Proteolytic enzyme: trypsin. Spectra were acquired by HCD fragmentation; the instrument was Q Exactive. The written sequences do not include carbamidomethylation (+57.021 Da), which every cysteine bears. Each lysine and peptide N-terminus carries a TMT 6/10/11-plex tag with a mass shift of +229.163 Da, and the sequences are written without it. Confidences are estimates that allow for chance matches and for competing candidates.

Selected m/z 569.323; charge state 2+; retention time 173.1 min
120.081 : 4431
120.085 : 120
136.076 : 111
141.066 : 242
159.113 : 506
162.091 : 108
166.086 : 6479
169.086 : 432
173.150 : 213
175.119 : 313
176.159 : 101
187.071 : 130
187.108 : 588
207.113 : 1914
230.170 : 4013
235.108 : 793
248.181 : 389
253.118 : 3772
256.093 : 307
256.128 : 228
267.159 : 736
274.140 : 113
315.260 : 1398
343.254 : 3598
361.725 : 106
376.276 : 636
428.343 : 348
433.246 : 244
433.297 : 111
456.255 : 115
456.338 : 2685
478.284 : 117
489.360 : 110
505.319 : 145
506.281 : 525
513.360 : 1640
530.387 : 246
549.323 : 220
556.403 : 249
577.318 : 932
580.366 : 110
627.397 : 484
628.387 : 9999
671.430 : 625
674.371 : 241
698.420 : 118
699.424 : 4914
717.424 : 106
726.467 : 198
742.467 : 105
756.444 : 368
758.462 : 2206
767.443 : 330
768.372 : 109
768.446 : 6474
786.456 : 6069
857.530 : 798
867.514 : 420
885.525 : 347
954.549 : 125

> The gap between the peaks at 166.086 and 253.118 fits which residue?
The residue matching the gap of 87.032 is serine (S), residue mass 87.032.

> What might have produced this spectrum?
{"LLGDASVSF": "99%"}

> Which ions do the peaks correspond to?
120.081,F immonium
159.113,internal SV-CO
166.086,y1
187.071,internal DA
187.108,internal SV
230.170,tag ion
235.108,y2-H2O
253.118,y2
256.128,internal SVS-H2O
274.140,internal SVS
315.260,a1
343.254,b1
428.343,a2
456.338,b2
513.360,b3
628.387,b4
671.430,a5
699.424,b5
758.462,a6
768.446,b6-H2O
786.456,b6
857.530,a7
867.514,b7-H2O
885.525,b7
954.549,b8-H2O

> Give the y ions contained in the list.
y1 and y2.

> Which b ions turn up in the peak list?
b1, b2, b3, b4, b5, b6 and b7.

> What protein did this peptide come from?
Fumarate hydratase, mitochondrial (FH, P07954), residues 422 to 430.